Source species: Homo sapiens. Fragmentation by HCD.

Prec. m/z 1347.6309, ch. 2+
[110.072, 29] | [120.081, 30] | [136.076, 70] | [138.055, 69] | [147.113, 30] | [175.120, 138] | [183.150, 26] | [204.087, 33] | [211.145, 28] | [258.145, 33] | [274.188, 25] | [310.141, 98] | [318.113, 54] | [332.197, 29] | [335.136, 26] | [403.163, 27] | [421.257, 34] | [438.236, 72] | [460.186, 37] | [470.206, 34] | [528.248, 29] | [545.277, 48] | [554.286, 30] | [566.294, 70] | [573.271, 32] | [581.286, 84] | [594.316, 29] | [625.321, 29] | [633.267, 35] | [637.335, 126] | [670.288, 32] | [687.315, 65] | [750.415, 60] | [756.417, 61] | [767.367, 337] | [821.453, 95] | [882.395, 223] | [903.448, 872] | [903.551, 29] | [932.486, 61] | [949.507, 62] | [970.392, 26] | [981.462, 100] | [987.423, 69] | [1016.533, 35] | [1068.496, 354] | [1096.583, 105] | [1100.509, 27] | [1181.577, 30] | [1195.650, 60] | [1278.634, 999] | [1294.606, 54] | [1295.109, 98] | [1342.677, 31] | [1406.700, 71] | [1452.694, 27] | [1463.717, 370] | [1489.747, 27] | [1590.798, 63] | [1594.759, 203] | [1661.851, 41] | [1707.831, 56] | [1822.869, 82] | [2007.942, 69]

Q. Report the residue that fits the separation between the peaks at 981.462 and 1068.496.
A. Peak-to-peak difference 87.034; matches serine (S), residue mass 87.032.

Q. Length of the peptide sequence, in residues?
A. The peptide is 24 residues long.

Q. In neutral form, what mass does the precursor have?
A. 2693.247 Da, calculated as (m/z − 1.00728) × 2.

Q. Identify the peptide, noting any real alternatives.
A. AAMEGLNGQDLMGQPISVDWC(cam)FVR
Est. probability: 99%

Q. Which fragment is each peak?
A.
y10	1278.634
y12	1463.717
y8	1068.496
y5	767.367
y6	882.395
y13	1594.759
y1	175.120
y7	981.462
y4	581.286
y15	1822.869
y11	1406.700
b10	987.423
y17	2007.942
b7	687.315
y14	1707.831
int MEG	318.113
a6	545.277
b5	460.186
y3	421.257
b6	573.271
b7-NH3	670.288
y9	1181.577
imm. F	120.081
int PI	211.145
b11	1100.509
b4	403.163
b10-NH3	970.392
int PI-CO	183.150
y2	274.188